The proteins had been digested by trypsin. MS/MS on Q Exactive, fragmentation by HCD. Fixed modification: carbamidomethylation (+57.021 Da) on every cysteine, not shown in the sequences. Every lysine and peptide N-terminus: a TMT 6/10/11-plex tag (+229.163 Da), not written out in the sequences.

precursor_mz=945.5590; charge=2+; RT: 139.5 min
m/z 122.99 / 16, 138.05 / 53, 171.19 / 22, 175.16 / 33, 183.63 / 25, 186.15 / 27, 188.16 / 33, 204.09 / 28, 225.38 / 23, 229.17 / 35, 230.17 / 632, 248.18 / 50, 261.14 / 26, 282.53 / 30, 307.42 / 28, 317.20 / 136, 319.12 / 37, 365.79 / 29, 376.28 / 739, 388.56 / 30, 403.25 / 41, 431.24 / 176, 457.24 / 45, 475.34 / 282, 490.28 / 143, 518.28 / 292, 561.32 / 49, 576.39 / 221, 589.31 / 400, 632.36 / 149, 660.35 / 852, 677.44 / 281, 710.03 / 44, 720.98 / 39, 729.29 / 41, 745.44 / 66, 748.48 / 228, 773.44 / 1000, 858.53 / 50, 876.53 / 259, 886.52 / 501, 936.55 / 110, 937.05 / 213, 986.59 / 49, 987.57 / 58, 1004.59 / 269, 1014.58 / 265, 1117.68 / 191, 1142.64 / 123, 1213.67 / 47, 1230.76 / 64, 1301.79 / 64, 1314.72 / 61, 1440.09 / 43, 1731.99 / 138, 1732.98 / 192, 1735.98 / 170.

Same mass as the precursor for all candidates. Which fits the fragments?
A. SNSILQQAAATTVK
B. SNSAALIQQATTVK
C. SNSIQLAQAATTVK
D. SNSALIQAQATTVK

SNSAALIQQATTVK, candidate B.

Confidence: firm
Assigned peaks: 230.17 (whole tag), 317.20 (b1), 376.28 (y1), 403.25 (a2), 431.24 (b2), 475.34 (y2), 490.28 (a3), 518.28 (b3), 561.32 (a4), 576.39 (y3), 589.31 (b4), 632.36 (a5), 660.35 (b5), 677.44 (y4), 745.44 (a6), 748.48 (y5), 773.44 (b6), 858.53 (y6-H2O), 876.53 (y6), 886.52 (b7), 936.55 (parent-H2O^2), 937.05 (parent-NH3^2), 986.59 (y7-H2O), 987.57 (y7-NH3), 1004.59 (y7), 1014.58 (b8), 1117.68 (y8), 1142.64 (b9), 1213.67 (b10), 1230.76 (y9), 1301.79 (y10), 1314.72 (b11)